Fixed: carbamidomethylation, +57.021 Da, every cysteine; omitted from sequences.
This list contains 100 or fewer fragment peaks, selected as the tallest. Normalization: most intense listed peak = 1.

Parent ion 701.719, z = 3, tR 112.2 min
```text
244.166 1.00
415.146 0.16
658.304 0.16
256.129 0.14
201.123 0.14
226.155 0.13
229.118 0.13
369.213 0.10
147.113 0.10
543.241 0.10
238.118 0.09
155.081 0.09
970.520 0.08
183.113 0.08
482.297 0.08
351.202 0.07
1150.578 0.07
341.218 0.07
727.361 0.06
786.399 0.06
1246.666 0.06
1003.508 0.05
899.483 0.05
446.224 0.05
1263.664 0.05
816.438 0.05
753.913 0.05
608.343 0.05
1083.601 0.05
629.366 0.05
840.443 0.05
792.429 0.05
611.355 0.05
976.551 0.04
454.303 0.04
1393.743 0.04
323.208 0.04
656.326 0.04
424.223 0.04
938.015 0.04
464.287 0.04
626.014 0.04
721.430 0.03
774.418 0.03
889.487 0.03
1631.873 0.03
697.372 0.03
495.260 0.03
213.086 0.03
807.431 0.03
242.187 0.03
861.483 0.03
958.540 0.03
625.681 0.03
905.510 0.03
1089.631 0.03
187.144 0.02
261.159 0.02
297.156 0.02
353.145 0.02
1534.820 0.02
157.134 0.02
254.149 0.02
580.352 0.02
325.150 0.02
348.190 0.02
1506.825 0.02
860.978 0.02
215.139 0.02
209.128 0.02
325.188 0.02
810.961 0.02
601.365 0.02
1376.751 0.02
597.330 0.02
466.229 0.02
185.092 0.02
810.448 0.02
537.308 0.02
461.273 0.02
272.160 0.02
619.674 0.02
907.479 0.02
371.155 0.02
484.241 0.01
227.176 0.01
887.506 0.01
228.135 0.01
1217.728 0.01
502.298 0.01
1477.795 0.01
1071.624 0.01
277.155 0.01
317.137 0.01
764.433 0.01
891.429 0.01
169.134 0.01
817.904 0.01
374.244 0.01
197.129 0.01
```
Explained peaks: y1 +K (147.113), y2 +P (244.166), y4 +SD (446.224), y6 +PD (658.304), y7 +K (786.399), y8 +L (899.483), y9 +A (970.520), y10 +L (1083.601), y11 +Y (1246.666), y12 +F (1393.743), y12++ (697.372), y13 +L (1506.825), y13++ (753.913), y14++ +I (810.448), y15++ +T (860.978), y16++ +G (889.487), y17++ +P (938.015), y17+++ (625.681), b2 +ID (229.118), b5 +PGT (484.241), b6 +I (597.330), y2-H2O (226.155), y5-H2O (543.241), b5-H2O (466.229), a2 (201.123), internal-PG (155.081), internal-DP-CO (185.092), internal-TI-CO (187.144), internal-TI-H2O (197.129), internal-DP (213.086), internal-TI (215.139), internal-IL (227.176), internal-PGT-H2O (238.118), internal-LK (242.187), internal-GTI-H2O (254.149), internal-PGT (256.129), internal-LF (261.159), internal-GTI (272.160), internal-YL (277.155), internal-YLA (348.190), internal-PGTI (369.213), internal-DPGT (371.155), internal-ILF (374.244), internal-PDSD (415.146), internal-LFY (424.223), internal-YLAL (461.273), internal-PGTIL (482.297), internal-FYLA (495.260), internal-ILFY (537.308), internal-PGTILF (629.366), y17+++ 13C (626.014), y15++ 13C (861.483)
Call: IDPGTILFYLALKPDSDPK
Conf.: near certain
Modified residues: none; Elemental formula: C99H155N21O29; Calculated mass: 2102.1300 Da; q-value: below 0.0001; Protein match: Peptidase, M16 (Pitrilysin) family (MXAN_3712, Q1D625); Residues: 318-336; Taxon: Myxococcus xanthus; Observed mass: 2102.135 Da; Order not fixed by the main ion series: I1-D2, P14-D15, S16-D17

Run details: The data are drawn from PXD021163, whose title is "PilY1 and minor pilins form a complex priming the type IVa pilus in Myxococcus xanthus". Sample: Myxococcus xanthus DK 1622. Sample details: strain: DK1622 derivative. Digestion of the proteins employed trypsin. Spectrometer: Q Exactive.